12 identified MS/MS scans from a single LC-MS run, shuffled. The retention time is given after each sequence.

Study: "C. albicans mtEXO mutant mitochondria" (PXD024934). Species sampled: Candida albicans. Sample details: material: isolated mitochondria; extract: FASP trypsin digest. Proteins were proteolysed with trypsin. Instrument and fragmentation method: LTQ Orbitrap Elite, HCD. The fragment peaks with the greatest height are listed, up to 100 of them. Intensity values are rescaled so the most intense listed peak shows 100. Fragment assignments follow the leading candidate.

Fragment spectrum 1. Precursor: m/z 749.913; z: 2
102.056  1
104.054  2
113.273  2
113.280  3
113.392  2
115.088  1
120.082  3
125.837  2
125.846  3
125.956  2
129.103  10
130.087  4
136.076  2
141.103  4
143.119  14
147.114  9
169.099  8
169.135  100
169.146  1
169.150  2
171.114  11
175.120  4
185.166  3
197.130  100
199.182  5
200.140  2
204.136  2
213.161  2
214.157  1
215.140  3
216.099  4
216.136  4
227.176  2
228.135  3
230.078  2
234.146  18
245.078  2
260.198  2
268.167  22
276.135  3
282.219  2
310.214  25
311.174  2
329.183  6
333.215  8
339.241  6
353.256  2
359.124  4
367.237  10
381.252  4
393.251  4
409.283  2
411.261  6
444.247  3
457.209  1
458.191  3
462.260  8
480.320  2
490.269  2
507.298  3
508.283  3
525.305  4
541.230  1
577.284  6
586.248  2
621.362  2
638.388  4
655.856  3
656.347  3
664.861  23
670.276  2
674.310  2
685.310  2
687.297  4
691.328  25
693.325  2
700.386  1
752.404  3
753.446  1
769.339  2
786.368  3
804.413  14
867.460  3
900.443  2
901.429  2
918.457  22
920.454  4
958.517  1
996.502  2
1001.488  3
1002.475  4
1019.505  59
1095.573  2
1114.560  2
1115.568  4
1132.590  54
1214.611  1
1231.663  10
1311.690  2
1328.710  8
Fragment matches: y1 +K at 147.114, y2 +S at 234.146, y3 +V at 333.215, y4 +E at 462.260, y5 +D at 577.284, y6 +N at 691.328, y7 +I at 804.413, y8 +N at 918.457, y9 +T at 1019.505, y10 +I at 1132.590, y11 +V at 1231.663, y12 +P at 1328.710, y12²⁺ at 664.861, b2 +VA at 171.114, b3 +P at 268.167, b4 +V at 367.237, b5 +I at 480.320, y1-H2O at 129.103, y1-NH3 at 130.087, y2-H2O at 216.136, y4-H2O at 444.247, y8-H2O at 900.443, y8-NH3 at 901.429, y9-H2O at 1001.488, y9-NH3 at 1002.475, y10-NH3 at 1115.568, y12-NH3 at 1311.690, y12-H2O²⁺ at 655.856, y12-NH3²⁺ at 656.347, a2 at 143.119, a4 at 339.241, AP-CO internal at 141.103, AP internal at 169.099, PV-CO internal at 169.135, VI-CO internal at 185.166, PV internal at 197.130, NI-CO internal at 200.140, VI internal at 213.161, IT internal at 215.140, TN internal at 216.099, NI internal at 228.135, ND internal at 230.078, DE internal at 245.078, PVI internal at 310.214, ITN-H2O internal at 311.174, ITN internal at 329.183, NDE internal at 359.124, APVI internal at 381.252, PVIT internal at 411.261, NIND internal at 457.209, NDEV internal at 458.191, PVITN internal at 525.305, PVITNI internal at 638.388, immonium E at 102.056
Potential peptides:
1) VAPVITNINDEVSK (prob. 0.99)
Elution time: 73.8 minutes

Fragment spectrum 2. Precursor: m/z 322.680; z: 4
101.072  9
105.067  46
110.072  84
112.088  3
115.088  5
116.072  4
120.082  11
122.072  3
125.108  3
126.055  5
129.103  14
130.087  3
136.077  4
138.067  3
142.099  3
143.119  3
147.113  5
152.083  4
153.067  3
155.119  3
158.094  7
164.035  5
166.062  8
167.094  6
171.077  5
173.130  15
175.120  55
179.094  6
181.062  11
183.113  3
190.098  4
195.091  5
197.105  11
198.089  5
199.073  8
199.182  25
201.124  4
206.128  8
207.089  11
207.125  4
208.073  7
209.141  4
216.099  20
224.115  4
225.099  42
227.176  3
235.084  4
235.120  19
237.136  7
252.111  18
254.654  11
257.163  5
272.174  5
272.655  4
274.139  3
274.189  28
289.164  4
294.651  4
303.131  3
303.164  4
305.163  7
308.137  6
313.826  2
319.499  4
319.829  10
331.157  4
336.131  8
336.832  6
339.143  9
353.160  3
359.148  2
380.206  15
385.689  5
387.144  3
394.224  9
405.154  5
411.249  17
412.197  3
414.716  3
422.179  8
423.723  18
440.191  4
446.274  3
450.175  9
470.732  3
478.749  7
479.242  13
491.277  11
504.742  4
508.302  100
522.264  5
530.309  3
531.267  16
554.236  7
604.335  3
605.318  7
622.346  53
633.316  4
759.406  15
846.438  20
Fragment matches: y1 +R at 175.120, y2 +V at 274.189, y3 +H at 411.249, y3²⁺ at 206.128, y4 +P at 508.302, y4²⁺ at 254.654, y5 +N at 622.346, y6 +H at 759.406, y6²⁺ at 380.206, y7 +S at 846.438, y7²⁺ at 423.723, y9²⁺ +SQ at 531.267, b2 +LL at 227.176, y1-NH3 at 158.094, y2-NH3 at 257.163, y3-NH3 at 394.224, y4-NH3 at 491.277, y5-NH3 at 605.318, y5-NH3²⁺ at 303.164, y7-H2O²⁺ at 414.716, y8-H2O²⁺ at 478.749, y8-NH3²⁺ at 479.242, y9-H2O²⁺ at 522.264, a2 at 199.182, LS-CO internal at 173.130, LS-H2O internal at 183.113, SH-CO internal at 197.105, SQ-H2O internal at 198.089, LS internal at 201.124, SH-H2O internal at 207.089, PH-CO internal at 207.125, HV-CO internal at 209.141, SQ internal at 216.099, HN-CO internal at 224.115, SH internal at 225.099, PH internal at 235.120, HV internal at 237.136, HN internal at 252.111, SQS internal at 303.131, SHN internal at 339.143, QSH internal at 353.160, SQSH internal at 440.191, immonium Q at 101.072, immonium H at 110.072, immonium R-NH3 at 112.088
Potential peptides:
1) LLSQSHNPHVR (prob. 0.99)
Elution time: 22.6 minutes

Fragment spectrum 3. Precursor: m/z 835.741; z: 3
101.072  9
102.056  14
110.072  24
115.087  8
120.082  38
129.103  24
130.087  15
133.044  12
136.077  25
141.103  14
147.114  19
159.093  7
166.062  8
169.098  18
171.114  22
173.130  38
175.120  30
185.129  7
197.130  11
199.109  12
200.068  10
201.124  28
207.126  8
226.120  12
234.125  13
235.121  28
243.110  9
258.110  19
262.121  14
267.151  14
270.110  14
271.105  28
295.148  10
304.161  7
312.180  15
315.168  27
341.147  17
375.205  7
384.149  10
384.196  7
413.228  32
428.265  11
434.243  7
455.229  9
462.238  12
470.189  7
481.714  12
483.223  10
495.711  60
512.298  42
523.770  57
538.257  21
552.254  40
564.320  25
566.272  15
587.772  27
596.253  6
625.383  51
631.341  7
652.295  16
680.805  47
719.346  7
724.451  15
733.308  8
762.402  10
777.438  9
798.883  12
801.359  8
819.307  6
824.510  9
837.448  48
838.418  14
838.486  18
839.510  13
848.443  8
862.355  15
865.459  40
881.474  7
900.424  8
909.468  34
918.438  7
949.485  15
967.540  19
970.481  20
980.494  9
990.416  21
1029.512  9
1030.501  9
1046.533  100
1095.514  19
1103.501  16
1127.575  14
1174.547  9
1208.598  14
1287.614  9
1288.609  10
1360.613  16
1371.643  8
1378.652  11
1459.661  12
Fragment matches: y1 +R at 175.120, y2 +H at 312.180, y3 +T at 413.228, y4 +V at 512.298, y5 +I at 625.383, y6 +V at 724.451, y8 +EN at 967.540, y9 +C(+57.02) at 1127.575, y11 +DE at 1371.643, y13²⁺ +PQ at 798.883, y16²⁺ +PVF at 970.481, b2 +AP at 169.098, b5 +YPH at 566.272, b7 +PV at 762.402, b8 +F at 909.468, b12 at 1378.652, y17-NH3²⁺ at 1030.501, y20-H2O²⁺ at 1208.598, a2 at 141.103, a8 at 881.474, PQD internal at 341.147, PQDE internal at 470.189, immonium Q at 101.072, immonium E at 102.056, immonium H at 110.072, immonium F at 120.082, immonium C(cam) at 133.044, immonium Y at 136.077
Potential peptides:
1) APYPHPVFPQDEC(+57.02)ENVIVTHR (prob. 0.99)
Elution time: 76.2 minutes

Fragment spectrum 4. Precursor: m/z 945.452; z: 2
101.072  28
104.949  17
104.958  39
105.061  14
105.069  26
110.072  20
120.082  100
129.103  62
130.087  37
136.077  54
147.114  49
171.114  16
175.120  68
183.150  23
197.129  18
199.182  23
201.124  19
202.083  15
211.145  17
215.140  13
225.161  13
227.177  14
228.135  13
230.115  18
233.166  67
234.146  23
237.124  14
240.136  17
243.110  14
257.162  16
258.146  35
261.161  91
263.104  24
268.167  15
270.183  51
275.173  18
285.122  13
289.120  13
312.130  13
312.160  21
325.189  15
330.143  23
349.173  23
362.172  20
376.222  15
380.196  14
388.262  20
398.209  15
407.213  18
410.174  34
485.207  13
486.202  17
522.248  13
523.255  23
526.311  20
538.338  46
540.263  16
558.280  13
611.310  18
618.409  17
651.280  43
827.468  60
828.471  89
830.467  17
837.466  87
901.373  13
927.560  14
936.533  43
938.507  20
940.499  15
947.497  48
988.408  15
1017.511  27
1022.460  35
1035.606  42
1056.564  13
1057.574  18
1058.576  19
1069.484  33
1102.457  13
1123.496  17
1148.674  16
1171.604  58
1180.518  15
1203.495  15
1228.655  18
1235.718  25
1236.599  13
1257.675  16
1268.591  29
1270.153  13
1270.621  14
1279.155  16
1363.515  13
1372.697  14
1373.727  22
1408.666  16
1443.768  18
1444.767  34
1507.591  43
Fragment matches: y1 +K at 147.114, y2 +S at 234.146, y3 +D at 349.173, y5 +YV at 611.310, y10 at 1069.484, y12 +AQ at 1268.591, b2 +IF at 261.161, b4 +FD at 523.255, y1-H2O at 129.103, y1-NH3 at 130.087, y11-NH3 at 1180.518, a2 at 233.166, GSAN internal at 330.143, FDV internal at 362.172, FFD internal at 410.174, immonium Q at 101.072, immonium F at 120.082, immonium Y at 136.077
Potential peptides:
1) IFFDVAQGSANEYVDSK (prob. 0.99)
Elution time: 106.1 minutes

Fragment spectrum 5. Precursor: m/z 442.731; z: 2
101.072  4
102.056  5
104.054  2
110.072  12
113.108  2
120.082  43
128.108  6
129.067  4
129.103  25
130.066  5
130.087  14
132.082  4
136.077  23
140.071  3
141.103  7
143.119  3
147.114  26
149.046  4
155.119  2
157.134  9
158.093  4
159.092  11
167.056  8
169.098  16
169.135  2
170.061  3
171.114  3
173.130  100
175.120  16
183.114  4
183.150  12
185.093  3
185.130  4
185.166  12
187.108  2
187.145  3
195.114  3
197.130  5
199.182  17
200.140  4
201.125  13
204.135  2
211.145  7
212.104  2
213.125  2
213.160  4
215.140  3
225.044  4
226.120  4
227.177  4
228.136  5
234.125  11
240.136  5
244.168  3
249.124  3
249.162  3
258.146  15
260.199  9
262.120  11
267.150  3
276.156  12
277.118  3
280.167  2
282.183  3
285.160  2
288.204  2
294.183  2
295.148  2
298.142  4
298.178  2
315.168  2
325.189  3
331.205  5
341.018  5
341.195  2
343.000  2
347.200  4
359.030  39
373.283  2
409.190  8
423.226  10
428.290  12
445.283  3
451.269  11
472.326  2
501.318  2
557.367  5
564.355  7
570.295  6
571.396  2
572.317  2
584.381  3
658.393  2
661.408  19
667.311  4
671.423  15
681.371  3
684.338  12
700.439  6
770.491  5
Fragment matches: y1 +K at 147.114, y2 +E at 276.156, y3 +F at 423.226, y4 +F at 570.295, y5 +N at 684.338, b2 +SL at 201.125, b3 +N at 315.168, y1-H2O at 129.103, y1-NH3 at 130.087, y2-H2O at 258.146, y5-NH3 at 667.311, b2-H2O at 183.114, b3-NH3 at 298.142, a2 at 173.130, NFF internal at 409.190, immonium E at 102.056, immonium F at 120.082
Potential peptides:
1) SLNFFEK (prob. 0.98)
Elution time: 77.5 minutes

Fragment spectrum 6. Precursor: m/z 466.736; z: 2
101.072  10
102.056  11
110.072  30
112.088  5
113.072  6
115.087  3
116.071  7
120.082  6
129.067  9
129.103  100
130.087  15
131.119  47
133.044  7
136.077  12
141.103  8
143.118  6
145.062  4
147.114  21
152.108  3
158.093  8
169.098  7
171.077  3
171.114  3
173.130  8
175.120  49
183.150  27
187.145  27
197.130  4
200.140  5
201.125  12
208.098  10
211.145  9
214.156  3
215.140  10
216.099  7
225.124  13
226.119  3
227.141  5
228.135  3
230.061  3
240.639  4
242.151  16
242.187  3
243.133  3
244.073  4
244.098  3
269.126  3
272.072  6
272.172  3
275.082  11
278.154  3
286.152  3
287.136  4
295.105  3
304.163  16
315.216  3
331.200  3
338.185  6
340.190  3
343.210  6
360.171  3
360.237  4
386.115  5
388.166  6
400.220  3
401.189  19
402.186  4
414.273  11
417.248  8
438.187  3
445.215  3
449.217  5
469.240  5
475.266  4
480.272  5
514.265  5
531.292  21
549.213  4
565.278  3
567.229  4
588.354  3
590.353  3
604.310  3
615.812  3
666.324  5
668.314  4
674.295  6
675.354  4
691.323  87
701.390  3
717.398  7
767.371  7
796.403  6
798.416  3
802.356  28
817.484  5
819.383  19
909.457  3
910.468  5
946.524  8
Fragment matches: y1 +R at 175.120, y2 +E at 304.163, y3 +I at 417.248, y4 +N at 531.292, y5 +C(+57.02) at 691.323, y6 +Q at 819.383, b2 +LQ at 242.151, b3 +C(+57.02) at 402.186, y1-NH3 at 158.093, y2-H2O at 286.152, y2-NH3 at 287.136, y3-NH3 at 400.220, y4-NH3 at 514.265, y5-NH3 at 674.295, y6-NH3 at 802.356, y6-H2O²⁺ at 401.189, b2-NH3 at 225.124, a2 at 214.156, C(+57.02)NI internal at 388.166, immonium Q at 101.072, immonium E at 102.056, immonium R-NH3 at 112.088, immonium C(cam) at 133.044
Potential peptides:
1) LQC(+57.02)NIER (prob. 0.99)
Elution time: 26.5 minutes

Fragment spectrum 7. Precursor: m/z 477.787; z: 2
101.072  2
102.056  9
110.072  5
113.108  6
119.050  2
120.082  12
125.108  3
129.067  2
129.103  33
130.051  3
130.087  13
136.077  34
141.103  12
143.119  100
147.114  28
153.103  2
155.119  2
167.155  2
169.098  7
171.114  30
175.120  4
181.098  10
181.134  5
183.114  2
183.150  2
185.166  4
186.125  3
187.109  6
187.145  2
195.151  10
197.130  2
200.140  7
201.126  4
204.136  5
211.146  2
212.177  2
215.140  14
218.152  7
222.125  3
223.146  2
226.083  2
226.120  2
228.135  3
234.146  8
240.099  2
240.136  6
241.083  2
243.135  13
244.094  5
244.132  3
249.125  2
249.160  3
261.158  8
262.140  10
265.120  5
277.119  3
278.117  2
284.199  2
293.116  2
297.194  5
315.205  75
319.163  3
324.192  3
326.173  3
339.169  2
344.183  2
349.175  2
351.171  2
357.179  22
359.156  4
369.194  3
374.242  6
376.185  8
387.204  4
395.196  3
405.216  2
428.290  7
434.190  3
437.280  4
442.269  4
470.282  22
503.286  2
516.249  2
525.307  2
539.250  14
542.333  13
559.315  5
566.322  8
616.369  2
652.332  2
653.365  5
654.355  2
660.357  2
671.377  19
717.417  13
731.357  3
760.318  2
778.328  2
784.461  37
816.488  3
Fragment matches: y1 +K at 147.114, y2 +A at 218.152, y3 +P at 315.205, y4 +L at 428.290, y5 +N at 542.333, y6 +E at 671.377, y7 +L at 784.461, y8²⁺ +V at 442.269, b2 +AV at 171.114, b3 +L at 284.199, y1-H2O at 129.103, y1-NH3 at 130.087, y2-H2O at 200.140, y2-NH3 at 201.126, y3-H2O at 297.194, y5-NH3 at 525.307, y6-H2O at 653.365, y6-NH3 at 654.355, b2-H2O at 153.103, a2 at 143.119, PA-CO internal at 141.103, PA internal at 169.098, LP-CO internal at 183.150, LP internal at 211.146, LE-CO internal at 215.140, EN-H2O internal at 226.083, NL internal at 228.135, LE internal at 243.135, EN internal at 244.094, LEN-H2O internal at 339.169, LEN internal at 357.179, immonium E at 102.056
Potential peptides:
1) AVLENLPAK (prob. 0.99)
Elution time: 49.0 minutes

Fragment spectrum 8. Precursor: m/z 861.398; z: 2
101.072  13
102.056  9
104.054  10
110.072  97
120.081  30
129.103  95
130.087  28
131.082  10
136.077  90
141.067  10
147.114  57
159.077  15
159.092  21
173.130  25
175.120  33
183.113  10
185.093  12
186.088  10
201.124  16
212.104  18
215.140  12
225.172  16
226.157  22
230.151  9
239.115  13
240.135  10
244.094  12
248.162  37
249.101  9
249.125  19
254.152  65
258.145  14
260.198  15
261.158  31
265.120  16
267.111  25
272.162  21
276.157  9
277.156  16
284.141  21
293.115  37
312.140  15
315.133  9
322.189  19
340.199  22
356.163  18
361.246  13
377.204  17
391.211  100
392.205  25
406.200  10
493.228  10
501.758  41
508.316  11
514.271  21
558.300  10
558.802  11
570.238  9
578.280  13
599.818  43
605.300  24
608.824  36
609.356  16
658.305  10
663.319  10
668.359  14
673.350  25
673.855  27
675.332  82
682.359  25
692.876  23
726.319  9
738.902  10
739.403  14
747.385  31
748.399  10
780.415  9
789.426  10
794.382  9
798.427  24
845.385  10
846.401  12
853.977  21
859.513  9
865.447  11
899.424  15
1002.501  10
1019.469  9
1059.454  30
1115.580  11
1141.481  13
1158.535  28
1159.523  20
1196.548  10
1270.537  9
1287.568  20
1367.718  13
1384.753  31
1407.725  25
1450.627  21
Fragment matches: y1 +K at 147.114, y2 +N at 261.158, y4 +WM at 578.280, y5 +P at 675.332, y7 +SH at 899.424, y8 +C(+57.02) at 1059.454, y9 +V at 1158.535, y10 +E at 1287.568, y11 +Y at 1450.627, b2 +AS at 159.077, b3 +L at 272.162, y1-H2O at 129.103, y1-NH3 at 130.087, y5-NH3 at 658.305, y10-NH3 at 1270.537, b2-H2O at 141.067, b3-H2O at 254.152, a2 at 131.082, LYE internal at 406.200, SLYE internal at 493.228, immonium E at 102.056, immonium M at 104.054, immonium H at 110.072, immonium Y at 136.077, immonium W at 159.092
Potential peptides:
1) ASLYEVC(+57.02)SHPWMNK (prob. 0.99)
Elution time: 74.4 minutes

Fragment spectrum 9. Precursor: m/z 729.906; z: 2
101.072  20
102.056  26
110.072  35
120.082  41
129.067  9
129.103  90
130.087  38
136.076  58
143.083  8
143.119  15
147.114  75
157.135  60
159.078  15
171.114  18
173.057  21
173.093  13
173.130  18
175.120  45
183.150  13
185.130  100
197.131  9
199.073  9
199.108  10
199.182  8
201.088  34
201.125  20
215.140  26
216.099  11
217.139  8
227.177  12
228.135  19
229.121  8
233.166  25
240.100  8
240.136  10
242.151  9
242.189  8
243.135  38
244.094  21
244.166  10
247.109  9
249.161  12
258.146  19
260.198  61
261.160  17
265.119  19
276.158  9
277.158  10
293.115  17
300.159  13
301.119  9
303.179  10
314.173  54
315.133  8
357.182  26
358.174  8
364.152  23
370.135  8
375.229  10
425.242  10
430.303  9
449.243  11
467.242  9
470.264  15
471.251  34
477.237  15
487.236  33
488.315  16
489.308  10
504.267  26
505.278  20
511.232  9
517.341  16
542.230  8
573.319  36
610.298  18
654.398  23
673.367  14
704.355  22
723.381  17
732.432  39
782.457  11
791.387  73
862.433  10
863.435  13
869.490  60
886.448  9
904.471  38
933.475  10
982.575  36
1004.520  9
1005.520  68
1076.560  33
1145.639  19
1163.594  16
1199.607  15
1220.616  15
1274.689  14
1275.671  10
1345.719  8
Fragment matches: y1 +K at 147.114, y2 +L at 260.198, y4 +AV at 430.303, y5 +S at 517.341, y6 +H at 654.398, y7 +Q at 782.457, y8 +S at 869.490, y9 +L at 982.575, y10 +Y at 1145.639, y10²⁺ at 573.319, y11 +E at 1274.689, y12 +A at 1345.719, y12²⁺ at 673.367, b2 +IA at 185.130, b3 +E at 314.173, b4 +Y at 477.237, b11 at 1199.607, y1-H2O at 129.103, y1-NH3 at 130.087, y2-H2O at 242.189, a2 at 157.135, a4 at 449.243, SAV-H2O internal at 240.136, SAV internal at 258.146, AEY internal at 364.152, immonium Q at 101.072, immonium E at 102.056, immonium H at 110.072, immonium Y at 136.076
Potential peptides:
1) IAEYLSQHSAVLK (prob. 0.99)
Elution time: 59.1 minutes

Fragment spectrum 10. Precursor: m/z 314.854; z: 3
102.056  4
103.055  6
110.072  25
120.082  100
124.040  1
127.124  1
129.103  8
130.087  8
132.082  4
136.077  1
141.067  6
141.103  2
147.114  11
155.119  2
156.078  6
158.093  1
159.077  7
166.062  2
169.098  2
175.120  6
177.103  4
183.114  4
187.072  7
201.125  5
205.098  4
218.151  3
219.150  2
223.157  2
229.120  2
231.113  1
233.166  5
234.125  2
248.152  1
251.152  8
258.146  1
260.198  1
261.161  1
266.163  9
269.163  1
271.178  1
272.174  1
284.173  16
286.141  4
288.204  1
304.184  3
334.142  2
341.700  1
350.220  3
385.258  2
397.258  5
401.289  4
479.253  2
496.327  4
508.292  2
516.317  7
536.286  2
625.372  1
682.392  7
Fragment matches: y1 +K at 147.114, y2 +H at 284.173, y3 +L at 397.258, y4 +V at 496.327, y5 +E at 625.372, y6 +G at 682.392, y6²⁺ at 341.700, b2 +LF at 261.161, y1-H2O at 129.103, y1-NH3 at 130.087, y2-H2O at 266.163, y5-H2O²⁺ at 304.184, a2 at 233.166, GE-CO internal at 159.077, FG-CO internal at 177.103, GE internal at 187.072, EV-CO internal at 201.125, FG internal at 205.098, LH-CO internal at 223.157, EV internal at 229.120, LH internal at 251.152, GEV internal at 286.141, FGE internal at 334.142, VLH internal at 350.220, immonium E at 102.056, immonium H at 110.072, immonium F at 120.082
Potential peptides:
1) LFGEVLHK (prob. 0.99)
Elution time: 54.6 minutes

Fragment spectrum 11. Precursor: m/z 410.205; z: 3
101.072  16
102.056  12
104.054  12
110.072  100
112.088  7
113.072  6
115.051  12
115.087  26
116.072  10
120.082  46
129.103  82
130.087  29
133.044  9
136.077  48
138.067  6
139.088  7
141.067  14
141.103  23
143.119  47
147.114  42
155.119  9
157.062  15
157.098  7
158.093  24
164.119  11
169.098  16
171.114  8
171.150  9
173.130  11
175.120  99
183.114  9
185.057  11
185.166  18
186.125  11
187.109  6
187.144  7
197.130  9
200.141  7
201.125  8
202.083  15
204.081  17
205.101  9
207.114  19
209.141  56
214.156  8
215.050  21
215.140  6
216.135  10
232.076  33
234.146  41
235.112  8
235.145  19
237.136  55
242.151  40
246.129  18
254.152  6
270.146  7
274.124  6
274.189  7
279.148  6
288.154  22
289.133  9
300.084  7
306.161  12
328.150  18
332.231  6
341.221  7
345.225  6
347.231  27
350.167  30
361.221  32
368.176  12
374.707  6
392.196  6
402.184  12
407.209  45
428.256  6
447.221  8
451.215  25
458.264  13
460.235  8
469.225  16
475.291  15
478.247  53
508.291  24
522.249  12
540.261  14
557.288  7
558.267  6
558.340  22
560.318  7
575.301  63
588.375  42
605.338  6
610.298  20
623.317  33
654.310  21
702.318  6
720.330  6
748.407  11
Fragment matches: y1 +R at 175.120, y2 +M at 306.161, y3 +T at 407.209, y4 +A at 478.247, y5 +P at 575.301, y5²⁺ at 288.154, b2 +HV at 237.136, b3 +M at 368.176, b4 +T at 469.225, b5 +A at 540.261, b6 +N at 654.310, y1-NH3 at 158.093, y2-NH3 at 289.133, y4-H2O at 460.235, y5-H2O at 557.288, y5-H2O²⁺ at 279.148, b3-H2O at 350.167, b4-H2O at 451.215, b5-H2O at 522.249, a2 at 209.141, PAT internal at 270.146, immonium M at 104.054, immonium H at 110.072, immonium R-NH3 at 112.088
Potential peptides:
1) HVMTANPATMR (prob. 0.99)
Elution time: 30.7 minutes

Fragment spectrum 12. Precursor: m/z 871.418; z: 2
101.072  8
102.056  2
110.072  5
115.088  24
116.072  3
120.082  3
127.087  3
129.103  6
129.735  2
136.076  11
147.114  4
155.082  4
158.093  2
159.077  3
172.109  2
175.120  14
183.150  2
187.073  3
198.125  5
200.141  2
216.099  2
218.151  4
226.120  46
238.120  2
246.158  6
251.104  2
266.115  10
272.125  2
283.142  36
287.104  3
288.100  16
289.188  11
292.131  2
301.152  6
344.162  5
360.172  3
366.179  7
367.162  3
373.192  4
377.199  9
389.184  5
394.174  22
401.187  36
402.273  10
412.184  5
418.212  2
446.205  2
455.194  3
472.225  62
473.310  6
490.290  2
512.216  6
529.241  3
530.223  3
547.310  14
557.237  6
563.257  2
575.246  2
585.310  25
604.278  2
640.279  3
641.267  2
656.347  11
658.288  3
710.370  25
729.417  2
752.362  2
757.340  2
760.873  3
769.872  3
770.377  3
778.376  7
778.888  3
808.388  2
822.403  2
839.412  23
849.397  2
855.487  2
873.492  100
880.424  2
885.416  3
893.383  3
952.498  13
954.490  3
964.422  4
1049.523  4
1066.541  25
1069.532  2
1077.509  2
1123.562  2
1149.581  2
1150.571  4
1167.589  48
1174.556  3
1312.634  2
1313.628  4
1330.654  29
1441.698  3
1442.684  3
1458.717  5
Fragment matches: y1 +R at 175.120, y2 +A at 246.158, y3 +M at 377.199, y5 +GL at 547.310, y6 +Y at 710.370, y7 +E at 839.412, y8 +L at 952.498, y9 +N at 1066.541, y10 +T at 1167.589, y11 +Y at 1330.654, y12 +Q at 1458.717, b2 +EG at 187.073, b4 +PQ at 412.184, b5 +Y at 575.246, y1-NH3 at 158.093, y3-NH3 at 360.172, y9-NH3 at 1049.523, y10-H2O at 1149.581, y10-NH3 at 1150.571, y11-H2O at 1312.634, y11-NH3 at 1313.628, y12-NH3 at 1441.698, y13-NH3²⁺ at 769.872, b3-H2O at 266.115, b4-H2O at 394.174, b5-H2O at 557.237, b6-H2O at 658.288, b8-H2O at 885.416, a1 at 102.056, a2 at 159.077, GPQ internal at 283.142, GLMA internal at 373.192, PQY internal at 389.184, GPQY internal at 446.205, PQYTN internal at 604.278, immonium Q at 101.072, immonium Y at 136.076, y13-NH3²⁺ M+1 at 770.377
Potential peptides:
1) EGPQYTNLEYGLMAR (prob. 0.99)
Elution time: 99.9 minutes